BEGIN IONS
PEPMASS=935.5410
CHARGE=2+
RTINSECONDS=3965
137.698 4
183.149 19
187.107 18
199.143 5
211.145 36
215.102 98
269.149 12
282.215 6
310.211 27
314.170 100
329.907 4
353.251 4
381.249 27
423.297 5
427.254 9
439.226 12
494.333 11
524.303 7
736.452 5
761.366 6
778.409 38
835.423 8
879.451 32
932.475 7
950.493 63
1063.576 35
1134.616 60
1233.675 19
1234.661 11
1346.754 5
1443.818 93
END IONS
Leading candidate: DVVLPLVAIATPIEYTR
Match probability: 99%
Close rivals: -
Modifications: none
Calculated mass: 1869.0612 Da
Explained intensity: 93%
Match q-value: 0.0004
Precursor neutral mass: 1869.067 Da
Order not shown by the fragments: D1-V2, P12-E14, Y15-R17
Fragment assignments:
b3 314.170
b2 215.102
y13 1443.818
y8 950.493
y10 1134.616
y6 778.409
internal LP 211.145
y9 1063.576
y7 879.451
internal PLVA 381.249
internal VLP 310.211
y11 1233.675
internal LP-CO 183.149
a2 187.107
y3 439.226
internal PLVAI 494.333
b4 427.254
b5 524.303
y8-H2O 932.475
internal VV 199.143
y12 1346.754
b7 736.452
internal VLPL 423.297

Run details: Protein cleavage by trypsin. Fragmentation: HCD; instrument: Q Exactive.